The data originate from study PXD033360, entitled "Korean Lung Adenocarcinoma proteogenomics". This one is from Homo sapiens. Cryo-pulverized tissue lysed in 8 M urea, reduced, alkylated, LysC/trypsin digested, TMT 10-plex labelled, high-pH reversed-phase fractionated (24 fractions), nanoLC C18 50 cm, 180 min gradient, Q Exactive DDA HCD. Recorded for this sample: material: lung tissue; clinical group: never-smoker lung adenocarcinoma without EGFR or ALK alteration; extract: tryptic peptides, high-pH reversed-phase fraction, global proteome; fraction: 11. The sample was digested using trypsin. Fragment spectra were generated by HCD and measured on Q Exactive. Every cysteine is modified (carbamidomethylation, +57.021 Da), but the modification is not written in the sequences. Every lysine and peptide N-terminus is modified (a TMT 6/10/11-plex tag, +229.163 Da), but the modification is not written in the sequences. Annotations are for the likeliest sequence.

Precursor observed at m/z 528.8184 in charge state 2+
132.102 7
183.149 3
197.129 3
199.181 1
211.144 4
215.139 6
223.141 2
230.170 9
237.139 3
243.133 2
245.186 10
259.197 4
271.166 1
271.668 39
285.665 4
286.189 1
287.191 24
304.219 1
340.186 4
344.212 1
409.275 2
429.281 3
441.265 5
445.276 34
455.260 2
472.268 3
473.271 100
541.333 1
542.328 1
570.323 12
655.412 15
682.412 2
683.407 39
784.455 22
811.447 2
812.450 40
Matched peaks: 132.10 is y1; 183.15 is int PL-28; 211.14 is int PL; 215.14 is int LE-28; 230.17 is intact tag; 243.13 is int LE; 245.19 is y2; 259.20 is a1; 287.19 is b1; 340.19 is int PLE; 445.28 is a2; 455.26 is b2-18; 473.27 is b2; 542.33 is a3; 570.32 is b3; 655.41 is a4; 683.41 is b4; 784.46 is a5; 812.45 is b5
Candidate: GWPLELL (medium) / GWPLELI (very low)
The I/L forms fit the peaks equally well.
Observed mass: 1055.622 Da